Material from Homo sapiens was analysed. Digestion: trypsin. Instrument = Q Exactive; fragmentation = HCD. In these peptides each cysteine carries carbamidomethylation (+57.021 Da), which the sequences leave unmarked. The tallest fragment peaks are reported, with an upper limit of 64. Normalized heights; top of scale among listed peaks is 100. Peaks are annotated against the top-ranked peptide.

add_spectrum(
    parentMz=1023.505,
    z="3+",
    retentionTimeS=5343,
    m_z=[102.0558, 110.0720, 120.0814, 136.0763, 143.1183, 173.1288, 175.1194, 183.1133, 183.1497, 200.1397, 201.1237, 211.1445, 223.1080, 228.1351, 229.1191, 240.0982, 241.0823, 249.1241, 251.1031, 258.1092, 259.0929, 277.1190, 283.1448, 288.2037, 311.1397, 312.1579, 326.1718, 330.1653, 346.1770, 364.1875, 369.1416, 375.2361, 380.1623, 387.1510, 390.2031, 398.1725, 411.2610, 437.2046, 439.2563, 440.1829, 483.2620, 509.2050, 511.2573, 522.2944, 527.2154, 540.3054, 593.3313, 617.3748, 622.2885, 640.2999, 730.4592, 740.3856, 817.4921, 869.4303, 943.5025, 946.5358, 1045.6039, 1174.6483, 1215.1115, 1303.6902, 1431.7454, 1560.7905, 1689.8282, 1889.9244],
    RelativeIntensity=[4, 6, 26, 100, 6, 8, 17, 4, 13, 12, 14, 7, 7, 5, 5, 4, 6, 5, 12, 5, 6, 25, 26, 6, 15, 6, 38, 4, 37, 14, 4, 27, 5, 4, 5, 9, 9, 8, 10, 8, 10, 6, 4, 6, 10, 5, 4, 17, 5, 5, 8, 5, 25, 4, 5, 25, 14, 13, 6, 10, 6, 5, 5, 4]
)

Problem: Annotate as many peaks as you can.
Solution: 175.12 -> y_1 | 288.20 -> y_2 | 375.24 -> y_3 | 617.37 -> y_4 | 730.46 -> y_5 | 817.49 -> y_6 | 946.54 -> y_7 | 1045.60 -> y_8 | 1174.65 -> y_9 | 1303.69 -> y_10 | 1431.75 -> y_11 | 1560.79 -> y_12 | 1689.83 -> y_13 | 1889.92 -> y_15 | 1215.11 -> y_20²⁺ | 201.12 -> b_2 | 364.19 -> b_3 | 511.26 -> b_4 | 640.30 -> b_5 | 183.11 -> b_2-H2O | 346.18 -> b_3-H2O | 622.29 -> b_5-H2O | 173.13 -> a_2 | 483.26 -> a_4 | 183.15 -> internal-PI-CO | 211.14 -> internal-PI | 223.11 -> internal-SY-CO | 229.12 -> internal-ID | 240.10 -> internal-EQ-H2O | 241.08 -> internal-EE-H2O | 249.12 -> internal-FE-CO | 251.10 -> internal-SY | 258.11 -> internal-EQ | 259.09 -> internal-EE | 277.12 -> internal-FE | 283.14 -> internal-YF-CO | 311.14 -> internal-YF | 312.16 -> internal-DIT-H2O | 326.17 -> internal-PID | 330.17 -> internal-DIT | 369.14 -> internal-EEQ-H2O | 380.16 -> internal-SYF-H2O | 387.15 -> internal-EEQ | 398.17 -> internal-SYF | 439.26 -> internal-PIDI | 440.18 -> internal-YFE | 527.22 -> internal-SYFE | 540.31 -> internal-PIDIT | 102.06 -> imm(E) | 120.08 -> imm(F) | 136.08 -> imm(Y)

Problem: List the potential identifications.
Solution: {"LSYFEPIDITAEEEQEEVESLK[GG]SIR": "99%"}

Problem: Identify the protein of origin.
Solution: Pantothenate kinase 3 (PANK3, Q9H999), residues 25 to 49.

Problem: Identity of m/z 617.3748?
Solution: The signal at m/z 617.3748 is annotated y_4: the last 4 residues (KSIR), charge 1+.

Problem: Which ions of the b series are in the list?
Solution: b2, b3, b4 and b5.